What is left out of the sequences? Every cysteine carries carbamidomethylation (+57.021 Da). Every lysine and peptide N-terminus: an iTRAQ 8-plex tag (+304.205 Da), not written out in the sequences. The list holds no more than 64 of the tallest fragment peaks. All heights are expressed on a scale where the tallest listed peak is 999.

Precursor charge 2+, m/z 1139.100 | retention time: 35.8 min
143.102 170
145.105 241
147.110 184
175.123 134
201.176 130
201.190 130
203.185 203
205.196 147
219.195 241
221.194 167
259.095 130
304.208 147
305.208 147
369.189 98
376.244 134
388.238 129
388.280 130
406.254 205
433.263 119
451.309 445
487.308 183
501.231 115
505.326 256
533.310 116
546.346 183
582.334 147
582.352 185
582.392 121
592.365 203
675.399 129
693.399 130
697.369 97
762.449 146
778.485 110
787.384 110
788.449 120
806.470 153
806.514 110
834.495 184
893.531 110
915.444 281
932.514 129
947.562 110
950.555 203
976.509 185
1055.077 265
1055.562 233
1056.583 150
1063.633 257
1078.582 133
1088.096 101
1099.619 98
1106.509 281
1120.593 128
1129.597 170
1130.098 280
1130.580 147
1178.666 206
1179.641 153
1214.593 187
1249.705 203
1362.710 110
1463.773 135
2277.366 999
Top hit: TVSTLSGIDAISMDMK
Estimated confidence: 99%
Molecular formula: C83[13C]14H169N23[15N]2O32S2
Calculated monoisotopic mass: 2276.2217 Da
Explained intensity: 25%
Backbone bonds with an ion: 11 of 15
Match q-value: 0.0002
Observed mass: 2276.185 Da
Matched peaks: 582.352 -> y2, 915.444 -> y5, 1214.593 -> y8, 406.254 -> b1, 505.326 -> b2, 592.365 -> b3, 693.399 -> b4, 893.531 -> b6, 950.555 -> b7, 1063.633 -> b8, 1178.666 -> b9, 1249.705 -> b10, 675.399 -> b4-H2O, 1130.098 -> prec-H2O^2

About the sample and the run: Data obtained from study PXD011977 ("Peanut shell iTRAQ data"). Sample organism: Arachis hypogaea. Digestion of the proteins employed trypsin. Acquisition was done on TripleTOF 5600.